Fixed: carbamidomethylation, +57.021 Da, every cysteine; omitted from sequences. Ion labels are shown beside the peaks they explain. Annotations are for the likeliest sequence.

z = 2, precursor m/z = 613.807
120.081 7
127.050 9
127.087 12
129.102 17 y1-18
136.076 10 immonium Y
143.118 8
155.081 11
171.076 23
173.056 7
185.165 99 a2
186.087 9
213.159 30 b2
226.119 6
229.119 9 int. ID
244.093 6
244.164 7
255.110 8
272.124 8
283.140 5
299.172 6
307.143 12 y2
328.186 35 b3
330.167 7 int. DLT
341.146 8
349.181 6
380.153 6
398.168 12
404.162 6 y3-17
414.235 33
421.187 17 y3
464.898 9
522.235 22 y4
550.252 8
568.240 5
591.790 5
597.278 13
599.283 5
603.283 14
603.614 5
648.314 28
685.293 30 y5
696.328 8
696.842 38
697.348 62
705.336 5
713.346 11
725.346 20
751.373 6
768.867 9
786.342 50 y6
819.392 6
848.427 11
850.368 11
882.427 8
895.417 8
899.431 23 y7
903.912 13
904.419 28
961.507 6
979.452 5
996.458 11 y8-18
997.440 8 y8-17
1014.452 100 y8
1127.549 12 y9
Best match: VIDLTYTNCK (0.99)
Modifications: only the fixed ones
Molecular formula: C53H87N13O18S
From protein: Macrophage-expressed gene 1 protein (Mpeg1, Q9WV57)
Species: Rattus norvegicus
Neutral mass: 1225.599 Da

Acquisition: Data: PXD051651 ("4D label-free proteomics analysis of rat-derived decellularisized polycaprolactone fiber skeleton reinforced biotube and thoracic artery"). Sample from Rattus norvegicus. Experimental condition: material: decellularized polycaprolactone fiber reinforced biotube. The enzyme used for digestion was trypsin. Instrument: Orbitrap Fusion (fragmentation by HCD).